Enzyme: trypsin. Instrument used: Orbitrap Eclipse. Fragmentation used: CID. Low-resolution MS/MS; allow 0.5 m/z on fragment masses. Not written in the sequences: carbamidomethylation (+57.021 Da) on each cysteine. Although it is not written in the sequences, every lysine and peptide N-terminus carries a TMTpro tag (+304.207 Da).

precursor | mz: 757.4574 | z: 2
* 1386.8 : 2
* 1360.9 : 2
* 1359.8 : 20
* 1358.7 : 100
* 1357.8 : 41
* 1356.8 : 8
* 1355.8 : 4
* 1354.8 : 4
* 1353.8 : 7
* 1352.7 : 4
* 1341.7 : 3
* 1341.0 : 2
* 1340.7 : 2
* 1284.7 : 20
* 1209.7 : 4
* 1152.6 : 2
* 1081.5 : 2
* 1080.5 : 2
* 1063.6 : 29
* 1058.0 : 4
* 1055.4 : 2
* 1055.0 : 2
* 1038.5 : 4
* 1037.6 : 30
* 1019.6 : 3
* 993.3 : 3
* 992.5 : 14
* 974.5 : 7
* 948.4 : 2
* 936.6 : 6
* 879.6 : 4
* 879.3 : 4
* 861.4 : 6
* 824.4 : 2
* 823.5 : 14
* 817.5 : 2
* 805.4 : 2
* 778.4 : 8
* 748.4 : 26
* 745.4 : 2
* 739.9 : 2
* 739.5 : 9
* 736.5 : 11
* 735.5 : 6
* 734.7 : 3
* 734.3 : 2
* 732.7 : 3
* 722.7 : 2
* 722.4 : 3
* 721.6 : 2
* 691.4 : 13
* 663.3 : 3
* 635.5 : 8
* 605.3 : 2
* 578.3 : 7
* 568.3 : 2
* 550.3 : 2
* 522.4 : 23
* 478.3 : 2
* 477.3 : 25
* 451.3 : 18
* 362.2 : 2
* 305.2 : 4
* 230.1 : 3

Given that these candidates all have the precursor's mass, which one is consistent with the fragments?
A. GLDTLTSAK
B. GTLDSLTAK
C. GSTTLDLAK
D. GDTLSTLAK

D = GDTLSTLAK. For the b and y ions, the match counts are 8 for A, 10 for B, 9 for C and 16 for D.

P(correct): 0.99
Peak assignments:
ion	m/z
y1+ +K	451.3
y2+ +A	522.4
y3+ +L	635.5
y4+ +T	736.5
y5+ +S	823.5
y6+ +L	936.6
y7+ +T	1037.6
y8+ +D	1152.6
b2+ +GD	477.3
b3+ +T	578.3
b4+ +L	691.4
b5+ +S	778.4
b7+ +TL	992.5
b8+ +A	1063.6
y5-H2O+	805.4
y7-H2O+	1019.6
b6-H2O+	861.4
b7-H2O+	974.5
a3+	550.3
precursor-H2O++	748.4
b2+ iso1	478.3
y5+ iso1	824.4
y7+ iso1	1038.5